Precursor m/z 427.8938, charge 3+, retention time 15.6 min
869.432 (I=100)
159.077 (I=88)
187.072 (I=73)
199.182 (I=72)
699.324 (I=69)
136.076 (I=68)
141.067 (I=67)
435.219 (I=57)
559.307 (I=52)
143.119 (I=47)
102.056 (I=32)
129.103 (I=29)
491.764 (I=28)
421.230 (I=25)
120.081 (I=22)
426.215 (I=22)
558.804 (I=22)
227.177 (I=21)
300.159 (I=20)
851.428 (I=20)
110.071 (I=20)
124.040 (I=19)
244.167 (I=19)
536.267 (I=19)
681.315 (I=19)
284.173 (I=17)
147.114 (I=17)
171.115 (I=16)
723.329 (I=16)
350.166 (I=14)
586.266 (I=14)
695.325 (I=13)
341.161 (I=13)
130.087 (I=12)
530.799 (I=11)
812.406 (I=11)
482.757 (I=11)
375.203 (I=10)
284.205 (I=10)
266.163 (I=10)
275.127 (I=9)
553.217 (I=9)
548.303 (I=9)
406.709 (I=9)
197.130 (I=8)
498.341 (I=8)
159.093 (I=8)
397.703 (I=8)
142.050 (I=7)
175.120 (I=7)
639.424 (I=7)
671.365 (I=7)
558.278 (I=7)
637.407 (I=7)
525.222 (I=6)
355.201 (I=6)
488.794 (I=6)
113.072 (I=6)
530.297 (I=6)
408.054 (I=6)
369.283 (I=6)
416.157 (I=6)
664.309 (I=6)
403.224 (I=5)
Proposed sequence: GELIGIYDHHK [very high, 99%]
Formula: C58H88N16O17
Monoisotopic mass: 1280.6513 Da
Mass error: +6.4 ppm
Explained intensity: 72%
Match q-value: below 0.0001
Protein match: inorganic diphosphatase (C3Y92_11915, A0A4P6HRG7)
Location: 87-97
Precursor neutral mass: 1280.660 Da
Order not shown by the fragments: G1-E2
Ions assigned: 147.114: y1; 284.173: y2; 421.230: y3; 536.267: y4; 699.324: y5; 350.166: y5²⁺; 812.406: y6; 406.709: y6²⁺; 869.432: y7; 435.219: y7²⁺; 491.764: y8²⁺; 548.303: y9²⁺; 187.072: b2; 300.159: b3; 129.103: y1-H2O; 130.087: y1-NH3; 266.163: y2-H2O; 403.224: y3-H2O; 681.315: y5-H2O; 341.161: y5-H2O²⁺; 397.703: y6-H2O²⁺; 851.428: y7-H2O; 426.215: y7-H2O²⁺; 482.757: y8-H2O²⁺; 159.077: a2; 143.119: IG-CO internal; 171.115: IG internal; 199.182: LI-CO internal; 227.177: LI internal; 275.127: HH internal; 416.157: YDH internal; 553.217: YDHH internal; 102.056: imm E; 110.071: imm H; 136.076: imm Y

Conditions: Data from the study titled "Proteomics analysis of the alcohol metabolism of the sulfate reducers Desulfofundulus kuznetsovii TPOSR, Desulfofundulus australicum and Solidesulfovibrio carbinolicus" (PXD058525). Mid-exponential cells pelleted, sonicated, reduced (DTT), urea-denatured, acrylamide-alkylated, protein aggregation capture on magnetic beads, on-bead trypsin digestion, C8 cleanup; label-free nLC-MS/MS on Orbitrap Exploris 480. Proteolytic enzyme: trypsin. Instrument: Orbitrap Exploris 480 (fragmentation by HCD).